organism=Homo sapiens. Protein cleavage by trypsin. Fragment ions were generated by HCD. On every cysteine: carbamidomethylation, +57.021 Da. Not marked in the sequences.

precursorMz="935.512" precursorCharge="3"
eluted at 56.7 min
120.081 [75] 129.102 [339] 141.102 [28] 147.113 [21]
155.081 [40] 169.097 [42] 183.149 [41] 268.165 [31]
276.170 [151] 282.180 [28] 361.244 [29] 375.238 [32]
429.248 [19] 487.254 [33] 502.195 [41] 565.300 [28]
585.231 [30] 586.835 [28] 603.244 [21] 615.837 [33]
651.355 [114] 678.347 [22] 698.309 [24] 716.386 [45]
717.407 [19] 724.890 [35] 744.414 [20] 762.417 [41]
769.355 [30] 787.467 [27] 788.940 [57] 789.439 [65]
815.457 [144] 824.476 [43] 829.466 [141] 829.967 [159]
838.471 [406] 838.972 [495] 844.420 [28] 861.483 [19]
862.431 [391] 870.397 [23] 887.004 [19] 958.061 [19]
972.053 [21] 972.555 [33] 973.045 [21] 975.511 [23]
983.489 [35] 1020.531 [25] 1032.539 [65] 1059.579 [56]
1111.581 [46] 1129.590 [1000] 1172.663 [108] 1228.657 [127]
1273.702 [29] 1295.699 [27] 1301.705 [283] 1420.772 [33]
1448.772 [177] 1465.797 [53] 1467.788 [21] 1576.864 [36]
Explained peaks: 147.113 = y1 | 361.244 = y3 | 678.347 = y6 | 862.431 = y8 | 975.511 = y9 | 1032.539 = y10 | 1129.590 = y11 | 565.300 = y11++ | 1228.657 = y12 | 169.097 = b2 | 282.180 = b3 | 429.248 = b4 | 716.386 = b6 | 815.457 = b7 | 1059.579 = b9 | 1172.663 = b10 | 586.835 = b10++ | 1301.705 = b11 | 651.355 = b11++ | 1448.772 = b12 | 724.890 = b12++ | 1576.864 = b13 | 788.940 = b13++ | 838.471 = b14++ | 887.004 = b15++ | 972.053 = b17++ | 129.102 = y1-H2O | 844.420 = y8-H2O | 1111.581 = y11-H2O | 829.466 = b14-H2O++ | 141.102 = a2 | 787.467 = a7 | 1273.702 = a11 | 1420.772 = a12 | 155.081 = internal PG | 268.165 = internal PGI | 276.170 = internal FK | 375.238 = internal FKV | 487.254 = internal PFLE | 502.195 = internal PSGME | 603.244 = internal PSGMET | 762.417 = internal PFLEFK | 120.081 = imm. F | 789.439 = b13++ isotope | 829.967 = b14-H2O++ isotope | 838.972 = b14++ isotope | 972.555 = b17++ isotope
Suggested sequence: APIFMRVPFLEFKVPGIPSGMETLK (near certain)
PTMs: none; Elemental formula: C133H210N30O32S2; Calculated monoisotopic mass: 2803.5169 Da; Species: Homo sapiens; Measured neutral mass: 2803.514 Da; Residues whose order the peaks leave open: A1-P2, M5-R6, P8-F9, P18-S19, G20-E22, T23-L24